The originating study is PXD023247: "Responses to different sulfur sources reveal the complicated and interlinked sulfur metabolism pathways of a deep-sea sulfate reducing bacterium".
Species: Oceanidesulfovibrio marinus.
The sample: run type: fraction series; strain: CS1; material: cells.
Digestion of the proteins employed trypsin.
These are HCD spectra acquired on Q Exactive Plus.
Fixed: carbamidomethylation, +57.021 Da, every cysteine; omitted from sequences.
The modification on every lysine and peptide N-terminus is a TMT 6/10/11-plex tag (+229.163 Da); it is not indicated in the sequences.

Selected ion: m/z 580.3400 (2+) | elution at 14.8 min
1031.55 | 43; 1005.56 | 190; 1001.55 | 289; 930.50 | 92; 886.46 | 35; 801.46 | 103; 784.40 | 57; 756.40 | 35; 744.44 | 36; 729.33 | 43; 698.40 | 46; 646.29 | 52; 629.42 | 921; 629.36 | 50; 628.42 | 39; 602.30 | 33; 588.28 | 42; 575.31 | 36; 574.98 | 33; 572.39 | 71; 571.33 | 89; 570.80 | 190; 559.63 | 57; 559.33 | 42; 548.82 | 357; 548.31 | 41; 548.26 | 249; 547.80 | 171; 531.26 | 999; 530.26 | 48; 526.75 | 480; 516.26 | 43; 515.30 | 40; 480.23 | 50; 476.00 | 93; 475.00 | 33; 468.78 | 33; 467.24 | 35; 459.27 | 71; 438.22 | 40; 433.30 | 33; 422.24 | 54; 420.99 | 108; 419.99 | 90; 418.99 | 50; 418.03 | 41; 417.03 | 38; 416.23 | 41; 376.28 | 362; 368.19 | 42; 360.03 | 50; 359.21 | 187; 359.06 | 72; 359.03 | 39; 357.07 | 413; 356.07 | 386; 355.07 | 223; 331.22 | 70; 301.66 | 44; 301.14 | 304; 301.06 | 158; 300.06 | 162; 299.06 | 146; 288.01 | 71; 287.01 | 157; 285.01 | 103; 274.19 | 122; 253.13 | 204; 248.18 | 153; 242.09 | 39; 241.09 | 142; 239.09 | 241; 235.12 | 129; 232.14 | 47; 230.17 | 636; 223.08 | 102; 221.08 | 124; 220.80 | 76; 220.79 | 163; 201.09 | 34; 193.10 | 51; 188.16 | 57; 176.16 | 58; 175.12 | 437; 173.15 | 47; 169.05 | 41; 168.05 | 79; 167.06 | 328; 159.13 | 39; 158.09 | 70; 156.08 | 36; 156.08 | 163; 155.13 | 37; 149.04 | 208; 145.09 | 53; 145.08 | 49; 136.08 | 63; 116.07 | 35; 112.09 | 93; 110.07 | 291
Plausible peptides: {"EGDGPVK": "98%"}
Molecular formula: C45[13C]8H88N10[15N]2O16
Mass error: +0.4 ppm
Matched intensity: 27%
Residues the ladder does not order: P5-V6
Fragment matches: 230.17 cleaved tag | 331.22 a(1) | 359.21 b(1) | 376.28 y(1) | 416.23 b(2) | 531.26 b(3) | 571.33 p-H2O++ | 572.39 y(3) | 588.28 b(4) | 629.42 y(4) | 744.44 y(5) | 756.40 a(6) | 784.40 b(6) | 801.46 y(6)